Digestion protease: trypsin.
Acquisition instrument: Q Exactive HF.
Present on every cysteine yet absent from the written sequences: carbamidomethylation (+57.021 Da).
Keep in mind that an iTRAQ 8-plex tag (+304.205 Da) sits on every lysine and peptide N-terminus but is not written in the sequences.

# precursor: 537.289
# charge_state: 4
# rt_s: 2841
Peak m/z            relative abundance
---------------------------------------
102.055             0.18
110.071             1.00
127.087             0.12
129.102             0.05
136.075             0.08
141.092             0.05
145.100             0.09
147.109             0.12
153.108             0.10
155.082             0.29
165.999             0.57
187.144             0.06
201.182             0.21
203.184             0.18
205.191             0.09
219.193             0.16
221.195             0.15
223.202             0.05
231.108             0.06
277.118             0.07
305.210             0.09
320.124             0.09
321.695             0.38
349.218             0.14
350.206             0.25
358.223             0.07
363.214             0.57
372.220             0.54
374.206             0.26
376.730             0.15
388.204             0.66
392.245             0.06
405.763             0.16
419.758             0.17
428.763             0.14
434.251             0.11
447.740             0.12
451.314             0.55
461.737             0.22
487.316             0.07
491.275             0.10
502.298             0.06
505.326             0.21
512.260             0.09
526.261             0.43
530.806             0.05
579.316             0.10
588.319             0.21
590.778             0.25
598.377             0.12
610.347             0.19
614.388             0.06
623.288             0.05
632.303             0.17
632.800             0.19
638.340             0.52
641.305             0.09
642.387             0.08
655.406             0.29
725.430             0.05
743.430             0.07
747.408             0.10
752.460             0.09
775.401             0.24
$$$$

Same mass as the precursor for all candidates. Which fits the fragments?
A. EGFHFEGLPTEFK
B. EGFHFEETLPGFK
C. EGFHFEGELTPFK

EGFHFEETLPGFK (B). The counts of b and y ions that match are 9 for A, 14 for B and 9 for C.

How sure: firm, 99%
Peak identities:
immonium E	102.06
immonium H	110.07
int. PG-CO	127.09
int. PG	155.08
int. FE	277.12
whole tag	305.21
y4 2+	376.73
b4 2+	388.20
b1	434.25
y1	451.31
b5 2+	461.74
b2	491.28
b6 2+	526.26
b7 2+	590.78
y2	598.38
a3	610.35
b8-H2O 2+	632.30
b8-H2O 2+ M+1	632.80
b3	638.34
b8 2+	641.31
y3	655.41
a4	747.41
y4	752.46
b4	775.40